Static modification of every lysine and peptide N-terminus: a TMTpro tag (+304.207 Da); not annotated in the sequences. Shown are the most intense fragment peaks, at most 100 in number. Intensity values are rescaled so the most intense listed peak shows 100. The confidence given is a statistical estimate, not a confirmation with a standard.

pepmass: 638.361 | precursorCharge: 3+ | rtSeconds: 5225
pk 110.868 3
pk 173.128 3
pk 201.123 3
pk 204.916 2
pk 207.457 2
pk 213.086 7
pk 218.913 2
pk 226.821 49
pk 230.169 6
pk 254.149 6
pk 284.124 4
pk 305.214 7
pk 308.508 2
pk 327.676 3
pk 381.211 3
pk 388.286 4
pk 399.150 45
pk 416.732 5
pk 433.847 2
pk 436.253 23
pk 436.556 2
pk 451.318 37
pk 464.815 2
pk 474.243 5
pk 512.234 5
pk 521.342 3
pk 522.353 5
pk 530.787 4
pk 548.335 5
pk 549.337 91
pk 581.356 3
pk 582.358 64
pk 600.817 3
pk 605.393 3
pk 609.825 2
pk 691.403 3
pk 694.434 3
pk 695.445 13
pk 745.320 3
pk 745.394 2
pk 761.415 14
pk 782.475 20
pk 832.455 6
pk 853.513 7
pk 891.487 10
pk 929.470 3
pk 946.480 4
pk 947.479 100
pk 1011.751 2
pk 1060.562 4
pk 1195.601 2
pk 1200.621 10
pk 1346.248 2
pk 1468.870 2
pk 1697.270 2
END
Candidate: MIPDADLASLMK (prob. 99%)
Formula: C72[13C]14H147N15[15N]4O24S2
Theoretical neutral mass: 1912.0659 Da
Bonds covered: 10 of 11
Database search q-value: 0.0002
Precursor neutral mass: 1912.061 Da
Residues the ladder does not order: P3-D4
Peaks accounted for: {"173.128": "int SL-28", "201.123": "int SL", "213.086": "int PD", "284.124": "int PDA", "305.214": "cleaved tag", "399.150": "int PDAD", "436.253": "b1", "451.318": "y1", "512.234": "int PDADL", "521.342": "a2", "549.337": "b2", "582.358": "y2", "695.445": "y3", "761.415": "b4", "782.475": "y4", "832.455": "b5", "853.513": "y5", "929.470": "b6-18", "947.479": "b6", "1060.562": "b7", "1200.621": "b9-18"}

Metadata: The peptides result from digestion with trypsin. Which instrument? Orbitrap Fusion Lumos.